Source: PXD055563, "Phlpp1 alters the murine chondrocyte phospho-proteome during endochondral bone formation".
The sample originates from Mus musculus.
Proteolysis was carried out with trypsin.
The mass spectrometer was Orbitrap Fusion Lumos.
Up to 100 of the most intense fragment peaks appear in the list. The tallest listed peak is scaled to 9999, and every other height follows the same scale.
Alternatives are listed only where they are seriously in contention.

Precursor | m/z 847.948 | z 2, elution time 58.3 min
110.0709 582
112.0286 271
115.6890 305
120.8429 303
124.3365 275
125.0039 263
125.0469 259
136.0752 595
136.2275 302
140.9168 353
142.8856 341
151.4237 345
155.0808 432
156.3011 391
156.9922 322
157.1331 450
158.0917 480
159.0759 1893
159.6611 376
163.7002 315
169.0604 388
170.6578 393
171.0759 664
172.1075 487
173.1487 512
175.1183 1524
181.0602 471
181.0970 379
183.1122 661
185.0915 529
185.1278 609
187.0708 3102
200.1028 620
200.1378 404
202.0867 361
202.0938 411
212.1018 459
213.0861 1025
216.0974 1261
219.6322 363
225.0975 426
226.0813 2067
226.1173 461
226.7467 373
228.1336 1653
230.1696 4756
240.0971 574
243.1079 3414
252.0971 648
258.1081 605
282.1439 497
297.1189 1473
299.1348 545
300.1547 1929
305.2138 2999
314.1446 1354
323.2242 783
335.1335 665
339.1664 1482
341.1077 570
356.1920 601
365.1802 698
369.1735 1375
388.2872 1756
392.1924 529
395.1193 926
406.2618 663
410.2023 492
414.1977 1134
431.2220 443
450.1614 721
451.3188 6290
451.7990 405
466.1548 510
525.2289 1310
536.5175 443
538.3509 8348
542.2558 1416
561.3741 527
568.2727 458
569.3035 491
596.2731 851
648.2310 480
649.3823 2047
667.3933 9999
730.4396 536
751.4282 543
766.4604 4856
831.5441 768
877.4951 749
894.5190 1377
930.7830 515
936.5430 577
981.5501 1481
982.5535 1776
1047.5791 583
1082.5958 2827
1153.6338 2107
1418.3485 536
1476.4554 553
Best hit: DALNQATSQVESK[TMTpro]
Estimated probability: 0.99
Mods: a TMTpro tag on K13
Formula: C64[13C]7H120N18[15N]2O27
Calculated mass: 1693.8807 Da
Backbone bonds with an ion: 11 of 12
From protein: Ribosome-binding protein 1 (Rrbp1, Q99PL5)
Species: Mus musculus
Measured neutral mass: 1693.881 Da
Residues the ladder does not order: D1-A2
Fragment ions: y3+ 667.3933; y2+ 538.3509; y1+ 451.3188; y4+ 766.4604; NQ internal 243.1079; b2+ 187.0708; tag ion 305.2138; y7+ 1082.5958; y8+ 1153.6338; y3-H2O+ 649.3823; b3+ 300.1547; a2+ 159.0759; y6+ M+1 982.5535; LN internal 228.1336; y6+ 981.5501; b5+ 542.2558; y5+ 894.5190; NQA internal 314.1446; b5-NH3+ 525.2289; SQ internal 216.0974; b4+ 414.1977; y5-NH3+ 877.4951; QA internal 200.1028; AL internal 185.1278; LNQ internal 356.1920; b3-H2O+ 282.1439; QA-CO internal 172.1075; AL-CO internal 157.1331; LN-CO internal 200.1378; b2-H2O+ 169.0604